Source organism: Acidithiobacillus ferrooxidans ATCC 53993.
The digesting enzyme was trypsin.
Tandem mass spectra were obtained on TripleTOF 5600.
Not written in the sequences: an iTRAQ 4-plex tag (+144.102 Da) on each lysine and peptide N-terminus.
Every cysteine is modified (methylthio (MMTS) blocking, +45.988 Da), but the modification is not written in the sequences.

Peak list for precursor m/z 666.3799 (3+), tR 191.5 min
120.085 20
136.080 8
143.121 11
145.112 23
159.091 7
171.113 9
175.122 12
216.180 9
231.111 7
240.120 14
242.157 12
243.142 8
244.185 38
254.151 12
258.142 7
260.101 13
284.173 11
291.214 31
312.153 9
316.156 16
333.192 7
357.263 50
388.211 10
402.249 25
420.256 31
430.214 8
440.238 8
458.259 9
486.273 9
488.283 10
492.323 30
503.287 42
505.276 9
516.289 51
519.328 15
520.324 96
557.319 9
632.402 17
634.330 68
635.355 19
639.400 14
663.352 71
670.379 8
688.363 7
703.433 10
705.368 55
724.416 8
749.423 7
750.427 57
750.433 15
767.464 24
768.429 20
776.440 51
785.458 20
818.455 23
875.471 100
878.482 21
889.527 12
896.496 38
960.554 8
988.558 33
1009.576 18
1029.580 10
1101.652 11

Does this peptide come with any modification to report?
No reportable modification.

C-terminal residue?
Arginine (R)

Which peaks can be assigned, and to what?
171.11 [int. LG]; 175.12 [y1]; 216.18 [a1]; 243.14 [y5-H2O 2+]; 258.14 [int. GLS]; 316.16 [y3-NH3]; 333.19 [y3]; 357.26 [b2]; 486.27 [y5-NH3]; 492.32 [a3]; 503.29 [y5]; 520.32 [b3]; 634.33 [y6]; 705.37 [y7]; 750.43 [b5-H2O]; 768.43 [b5]; 818.46 [y8]; 875.47 [y9]; 878.48 [b6-H2O]; 896.50 [b6]; 988.56 [y10]; 1009.58 [b7]; 1101.65 [y11]

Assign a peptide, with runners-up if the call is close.
VIYFTQLLGLAMGLSAR [firm, 99%]

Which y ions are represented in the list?
y1, y3, y5, y6, y7, y8, y9, y10 and y11.

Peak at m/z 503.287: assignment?
The peak at m/z 503.287 is assigned to y5, which represents the last 5 residues (GLSAR), charge 1+.

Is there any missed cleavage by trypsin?
No missed sites.

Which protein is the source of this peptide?
Disulfide reductase (DN052_09105, A0A2W1KFS0), residues 266 to 282 (shared; other genes: 1).